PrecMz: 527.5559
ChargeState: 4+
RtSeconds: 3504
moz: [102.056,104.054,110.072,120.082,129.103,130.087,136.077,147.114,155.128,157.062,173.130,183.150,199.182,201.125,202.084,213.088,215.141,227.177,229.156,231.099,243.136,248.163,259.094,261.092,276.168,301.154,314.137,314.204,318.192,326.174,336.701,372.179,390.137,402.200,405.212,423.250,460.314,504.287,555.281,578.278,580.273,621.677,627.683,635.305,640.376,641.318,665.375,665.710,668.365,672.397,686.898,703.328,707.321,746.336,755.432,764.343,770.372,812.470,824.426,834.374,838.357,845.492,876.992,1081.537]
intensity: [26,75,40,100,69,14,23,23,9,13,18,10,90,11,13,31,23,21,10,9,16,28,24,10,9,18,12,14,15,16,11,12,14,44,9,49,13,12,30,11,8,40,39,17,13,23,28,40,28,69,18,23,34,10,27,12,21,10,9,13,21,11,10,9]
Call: LLEEIHAMKELKPDIVTK (fairly confident, 90%)
Mods: none
Formula: C95H163N23O28S
Theoretical neutral mass: 2106.1759 Da
Matched intensity: 43%
Taxon: Homo sapiens
Residues the ladder does not order: E3-I5, A7-K12, P13-D14, I15-V16
Ions assigned:
a2 199.182
imm M 104.054
y1-H2O 129.103
y6 672.397
y17^3 iso1 665.710
imm H 110.072
y16^3 627.683
y17^3 665.375
y2 248.163
y13^2 755.432
imm E 102.056
y1 147.114
b2 227.177
y12^2 686.898
internal-PDI 326.174
y1-NH3 130.087
y4 460.314
internal-LEE 372.179
y6^2 336.701

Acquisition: This one is from Homo sapiens. Recorded for this sample: extract: whole proteome; method: triplex SILAC (light/medium/heavy), basic reversed-phase fractionation, Q Exactive; silac mix: light DMSO, medium lenalidomide 1 uM, heavy lenalidomide 10 uM; fraction: 18. The protease here was trypsin. Fragmentation used: HCD.